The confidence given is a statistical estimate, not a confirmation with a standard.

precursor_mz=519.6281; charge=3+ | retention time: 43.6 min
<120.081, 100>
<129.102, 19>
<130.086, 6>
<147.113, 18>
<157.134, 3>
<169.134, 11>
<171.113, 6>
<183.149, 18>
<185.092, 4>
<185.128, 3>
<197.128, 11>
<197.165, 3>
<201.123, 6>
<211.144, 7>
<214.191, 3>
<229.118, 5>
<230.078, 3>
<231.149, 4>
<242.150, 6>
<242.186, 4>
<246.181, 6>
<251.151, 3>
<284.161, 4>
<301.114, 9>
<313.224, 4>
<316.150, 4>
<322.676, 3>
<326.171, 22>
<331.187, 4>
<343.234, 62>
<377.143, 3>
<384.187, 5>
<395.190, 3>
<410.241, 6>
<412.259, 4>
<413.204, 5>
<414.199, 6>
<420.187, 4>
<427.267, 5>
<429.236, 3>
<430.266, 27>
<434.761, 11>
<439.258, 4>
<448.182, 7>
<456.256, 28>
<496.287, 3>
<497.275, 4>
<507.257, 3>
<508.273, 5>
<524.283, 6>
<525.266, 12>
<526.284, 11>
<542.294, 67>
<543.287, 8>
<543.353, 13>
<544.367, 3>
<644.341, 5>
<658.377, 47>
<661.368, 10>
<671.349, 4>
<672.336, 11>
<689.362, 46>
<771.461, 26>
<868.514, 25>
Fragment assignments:
y(1): 147.113
y(2): 246.181
y(3): 343.234
y(4): 430.266
y(5): 543.353
y(6): 658.377
y(7): 771.461
y(8): 868.514
y(8)^2: 434.761
b(2): 242.186
b(3): 313.224
b(4): 427.267
b(5): 542.294
b(6): 689.362
y(1)-H2O: 129.102
y(1)-NH3: 130.086
y(4)-H2O: 412.259
b(4)-NH3: 410.241
b(5)-H2O: 524.283
b(5)-NH3: 525.266
b(6)-H2O: 671.349
b(6)-NH3: 672.336
a(2): 214.191
a(6): 661.368
int(LA-CO): 157.134
int(PV-CO): 169.134
int(PL-CO): 183.149
int(SP): 185.092
int(LA): 185.128
int(PV): 197.128
int(LS): 201.123
int(PL): 211.144
int(LD): 229.118
int(ND): 230.078
int(SPV): 284.161
int(AND): 301.114
int(DLS): 316.150
int(PLD): 326.171
int(NDF): 377.143
int(DLSP): 413.204
int(LAND): 414.199
int(LDLS): 429.236
int(PLDL): 439.258
int(ANDF): 448.182
int(PLDLS): 526.284
imm(F): 120.081
Possible identities:
1. KLANDFPLDLSPVK (0.99)
PTMs: none
Chemical formula: C72H117N17O21
Mass error: +0.9 ppm
Intensity explained: 87%
Neutral mass: 1555.862 Da
Residues whose order the peaks leave open: K1-L2

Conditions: Conditions of this sample: run type: standard. Dissociation method: HCD. The peptides are synthetic standards.